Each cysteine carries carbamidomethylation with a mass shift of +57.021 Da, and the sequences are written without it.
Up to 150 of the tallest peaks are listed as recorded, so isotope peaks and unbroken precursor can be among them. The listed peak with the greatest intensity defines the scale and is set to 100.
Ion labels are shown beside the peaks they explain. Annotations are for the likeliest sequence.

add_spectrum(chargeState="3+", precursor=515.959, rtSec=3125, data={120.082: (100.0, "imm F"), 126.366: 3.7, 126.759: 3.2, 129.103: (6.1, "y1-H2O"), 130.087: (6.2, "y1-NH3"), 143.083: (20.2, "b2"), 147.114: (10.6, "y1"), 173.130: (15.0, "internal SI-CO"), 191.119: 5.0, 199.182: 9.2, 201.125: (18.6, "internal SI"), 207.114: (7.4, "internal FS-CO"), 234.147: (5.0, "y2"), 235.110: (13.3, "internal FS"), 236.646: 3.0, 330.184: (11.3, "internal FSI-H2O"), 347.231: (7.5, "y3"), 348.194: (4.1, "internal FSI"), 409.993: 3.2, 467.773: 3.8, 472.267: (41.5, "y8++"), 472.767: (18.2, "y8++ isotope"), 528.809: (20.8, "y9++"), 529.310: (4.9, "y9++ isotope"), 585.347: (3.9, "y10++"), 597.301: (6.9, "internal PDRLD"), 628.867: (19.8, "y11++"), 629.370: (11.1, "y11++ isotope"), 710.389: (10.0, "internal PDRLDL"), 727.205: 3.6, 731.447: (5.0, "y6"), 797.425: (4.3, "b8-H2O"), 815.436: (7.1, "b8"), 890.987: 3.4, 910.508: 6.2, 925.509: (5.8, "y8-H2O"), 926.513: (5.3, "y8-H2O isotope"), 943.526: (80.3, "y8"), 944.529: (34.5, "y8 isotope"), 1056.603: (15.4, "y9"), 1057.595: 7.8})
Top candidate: AAFSIIPDRLDLSK
Certainty: 0.99
PTMs: none | Theoretical neutral mass: 1544.8562 Da | Matched intensity: 91% | Bond coverage: 9 of 13 | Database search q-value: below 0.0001 | Protein: HECT-type E3 ubiquitin transferase (LOC113492745, A0A7E5VD20) | Neutral mass: 1544.855 Da | Order not fixed by the main ion series: P7-D8, R9-D11

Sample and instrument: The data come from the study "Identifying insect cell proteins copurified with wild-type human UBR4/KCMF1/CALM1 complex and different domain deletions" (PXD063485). Sampled organism(s): Trichoplusia ni. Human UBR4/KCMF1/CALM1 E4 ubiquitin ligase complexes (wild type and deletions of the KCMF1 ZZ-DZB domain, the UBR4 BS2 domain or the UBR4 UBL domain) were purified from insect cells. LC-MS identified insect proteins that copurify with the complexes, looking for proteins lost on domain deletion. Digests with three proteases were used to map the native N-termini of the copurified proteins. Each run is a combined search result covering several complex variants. Digestion protease: trypsin. Instrument and fragmentation method: Orbitrap Exploris 480, HCD.